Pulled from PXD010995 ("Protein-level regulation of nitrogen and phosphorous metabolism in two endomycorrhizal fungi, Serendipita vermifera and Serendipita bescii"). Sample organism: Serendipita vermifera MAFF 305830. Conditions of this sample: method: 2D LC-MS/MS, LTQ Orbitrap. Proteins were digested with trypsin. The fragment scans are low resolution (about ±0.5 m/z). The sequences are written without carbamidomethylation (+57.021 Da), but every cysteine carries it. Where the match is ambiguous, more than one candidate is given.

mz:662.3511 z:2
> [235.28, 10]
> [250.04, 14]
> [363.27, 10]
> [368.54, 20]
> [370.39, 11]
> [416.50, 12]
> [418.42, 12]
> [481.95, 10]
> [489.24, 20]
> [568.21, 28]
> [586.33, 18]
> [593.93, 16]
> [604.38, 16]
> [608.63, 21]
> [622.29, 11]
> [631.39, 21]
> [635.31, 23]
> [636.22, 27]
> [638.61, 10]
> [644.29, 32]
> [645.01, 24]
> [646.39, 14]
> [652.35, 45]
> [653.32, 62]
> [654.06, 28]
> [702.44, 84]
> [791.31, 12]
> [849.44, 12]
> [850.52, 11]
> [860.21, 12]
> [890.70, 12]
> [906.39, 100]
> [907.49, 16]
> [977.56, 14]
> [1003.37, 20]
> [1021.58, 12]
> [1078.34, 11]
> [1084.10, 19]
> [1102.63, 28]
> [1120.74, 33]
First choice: STGTAGFGSAAIVGK (confidence 99%)
Calculated mass: 1322.6830 Da | Explained intensity: 50% | From protein: beta-glucosidase (M408DRAFT_332491, A0A0C3AVE9) | Position in protein: 378-392 | Protein's organism: Serendipita vermifera | Neutral mass: 1322.688 Da | Order not fixed by the main ion series: S1-T4, G8-I12, G14-K15
Fragment ions:
702.44: y8
849.44: y9
906.39: y10
977.56: y11
489.24: y11^2
418.42: b5
622.29: b7
1021.58: b12
1120.74: b13
604.38: b7-H2O
1003.37: b12-H2O
1102.63: b13-H2O
416.50: y4 or y9-H2O^2
653.32: precursor-H2O^2
907.49: y10 iso1